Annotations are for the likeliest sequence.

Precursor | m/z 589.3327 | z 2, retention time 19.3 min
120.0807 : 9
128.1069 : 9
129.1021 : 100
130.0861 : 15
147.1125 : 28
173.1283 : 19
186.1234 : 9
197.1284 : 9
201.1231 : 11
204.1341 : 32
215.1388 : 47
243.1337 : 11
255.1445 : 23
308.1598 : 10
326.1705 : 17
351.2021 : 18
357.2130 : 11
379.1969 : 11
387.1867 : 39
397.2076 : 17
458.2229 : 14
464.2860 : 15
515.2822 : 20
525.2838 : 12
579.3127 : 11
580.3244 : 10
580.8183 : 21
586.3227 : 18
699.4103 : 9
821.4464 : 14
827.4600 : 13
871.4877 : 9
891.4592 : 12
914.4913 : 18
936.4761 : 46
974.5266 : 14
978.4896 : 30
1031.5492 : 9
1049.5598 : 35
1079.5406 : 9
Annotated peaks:
* 129.1021 = y1-H2O
* 936.4761 = y8
* 1049.5598 = y9
* 204.1341 = y2
* 147.1125 = y1
* 580.8183 = prec-NH3²⁺
* 351.2021 = y3
* 464.2860 = y4
* 130.0861 = y1-NH3
* 821.4464 = y7
* 974.5266 = b8
* 827.4600 = b7
* 525.2838 = y9²⁺
* 357.2130 = b3
* 579.3127 = y5
* 580.3244 = prec-H2O²⁺
* 120.0807 = F immonium
* 1031.5492 = b9
* 186.1234 = y2-H2O
Top candidate: KLDNKDLFGK, probability 99%
Modifications: none
Chemical formula: C53H88N14O16
Precursor error: +0.5 ppm
Explained intensity: 54%
From protein: Copine-3 (CPNE3, O75131)
Position in protein: 149-158
Precursor neutral mass: 1176.651 Da
Order not shown by the fragments: N4-K5

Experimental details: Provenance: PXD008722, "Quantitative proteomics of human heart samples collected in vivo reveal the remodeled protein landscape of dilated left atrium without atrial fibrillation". The sample was prepared from Homo sapiens. Conditions of this sample: material: right atrium biopsy; clinical group: mitral valve regurgitation; fraction: 11. Proteolysis: trypsin. Fragmentation was carried out by HCD, with Q Exactive as the instrument.